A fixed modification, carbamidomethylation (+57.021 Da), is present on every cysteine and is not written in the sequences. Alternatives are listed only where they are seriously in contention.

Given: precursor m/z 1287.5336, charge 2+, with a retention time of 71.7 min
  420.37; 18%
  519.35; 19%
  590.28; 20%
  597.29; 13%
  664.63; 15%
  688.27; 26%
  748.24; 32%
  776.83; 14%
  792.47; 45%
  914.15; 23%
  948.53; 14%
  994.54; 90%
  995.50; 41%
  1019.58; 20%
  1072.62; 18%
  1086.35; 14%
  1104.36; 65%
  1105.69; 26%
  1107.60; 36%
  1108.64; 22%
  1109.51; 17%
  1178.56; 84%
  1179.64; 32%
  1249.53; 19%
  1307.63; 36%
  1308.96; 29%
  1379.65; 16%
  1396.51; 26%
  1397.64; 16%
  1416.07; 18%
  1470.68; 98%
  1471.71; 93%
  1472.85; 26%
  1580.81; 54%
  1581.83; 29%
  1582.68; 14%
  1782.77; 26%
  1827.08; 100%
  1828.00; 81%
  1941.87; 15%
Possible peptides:
- GDEEDSDPCVYEALSDSDAVLCK, probability 0.99
Modified residues: only the fixed ones | Chemical formula: C104H160N26O46S2 | Calculated mass: 2573.0421 Da | Mass error: +4.1 ppm | Cleavage: one end was not made by the enzyme
Peak annotations: 420.37 [y3] | 519.35 [y4] | 590.28 [y5] | 688.27 [y6-17] | 748.24 [b7] | 792.47 [y7] | 914.15 [y16^2+] | 994.54 [y9] | 995.50 [y9 13C] | 1072.62 [y19^2+] | 1086.35 [b10-18] | 1104.36 [b10] | 1107.60 [y10] | 1108.64 [y10 13C] | 1178.56 [y11] | 1179.64 [y11 13C] | 1249.53 [b11-18] | 1307.63 [y12] | 1396.51 [b12] | 1397.64 [b12 13C] | 1470.68 [y13] | 1471.71 [y13 13C] | 1580.81 [b14] | 1581.83 [b14 13C] | 1782.77 [b16] | 1827.08 [y16] | 1828.00 [y16 13C] | 1941.87 [y17]

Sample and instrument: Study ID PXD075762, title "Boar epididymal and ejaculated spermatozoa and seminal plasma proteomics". Material from Sus scrofa domesticus was analysed. Proteins were cut into peptides with trypsin. Spectra from LTQ Orbitrap Velos, fragmentation method CID. MS2 resolution: low (0.5 m/z tolerance).